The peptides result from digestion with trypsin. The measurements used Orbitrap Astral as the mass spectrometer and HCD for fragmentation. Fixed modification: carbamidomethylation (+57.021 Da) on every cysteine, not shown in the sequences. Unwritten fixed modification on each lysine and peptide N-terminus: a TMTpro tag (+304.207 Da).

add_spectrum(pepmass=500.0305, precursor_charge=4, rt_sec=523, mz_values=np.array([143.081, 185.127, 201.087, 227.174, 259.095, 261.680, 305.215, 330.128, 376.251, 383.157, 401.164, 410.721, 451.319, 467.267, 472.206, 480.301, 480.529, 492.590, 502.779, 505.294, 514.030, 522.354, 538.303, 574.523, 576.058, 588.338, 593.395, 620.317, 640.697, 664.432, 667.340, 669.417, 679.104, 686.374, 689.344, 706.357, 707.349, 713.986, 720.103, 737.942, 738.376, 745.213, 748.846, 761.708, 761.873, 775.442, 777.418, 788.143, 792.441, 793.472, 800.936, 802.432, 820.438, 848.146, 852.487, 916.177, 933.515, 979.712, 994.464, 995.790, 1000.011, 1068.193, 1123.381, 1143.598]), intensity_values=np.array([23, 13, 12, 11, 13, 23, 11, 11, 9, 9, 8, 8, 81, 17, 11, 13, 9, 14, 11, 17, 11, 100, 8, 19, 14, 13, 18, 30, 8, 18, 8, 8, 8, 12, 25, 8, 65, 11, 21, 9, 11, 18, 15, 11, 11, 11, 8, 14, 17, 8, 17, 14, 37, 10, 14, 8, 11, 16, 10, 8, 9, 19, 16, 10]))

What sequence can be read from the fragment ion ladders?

For precursor m/z 500.0305 and charge 4+: neutral mass 1996.093 Da.

y series, C-terminal residue first, counted from water plus a proton (19.018):
y1 451.319: +432.301 = K(+304.21)
y2 522.354: +71.035 = A
y3 593.395: +71.041 = A
y4 664.432: +71.037 = A
y5 793.472: +129.040 = E
MH+ minus the last y ion: 1203.63 = a gap, not read here

The b series is read from the N-terminus and starts from a proton (1.007):
b1 376.251: +375.244 = A with the terminal +304.21
b2 505.294: +129.043 = E
b3 620.317: +115.023 = D
b4 707.349: +87.032 = S
b5 820.438: +113.089 = L/I
b6 933.515: +113.077 = L/I

From b 933.515, y 793.472 and the neutral mass: 271.12 = a gap that may be D + R (this step gives no order)

From these steps alone: AEDSLL{271.12}EAAAK. Any L could be I.

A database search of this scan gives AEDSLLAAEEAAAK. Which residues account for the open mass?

AAE weighs 271.117, for the gap of 271.12.
The peptide's calculated mass is 1996.097 Da.

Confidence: confident
Fragment assignments: 143.08: int(AA); 185.13: int(LA); 201.09: int(AE); 227.17: int(LL); 261.68: y2 2+; 305.22: intact tag; 330.13: int(AEE); 376.25: b1; 401.16: int(AAEE); 451.32: y1; 505.29: b2; 522.35: y2; 593.40: y3; 620.32: b3; 664.43: y4; 689.34: b4-H2O; 707.35: b4; 792.44: a5; 793.47: y5; 802.43: b5-H2O; 820.44: b5; 933.52: b6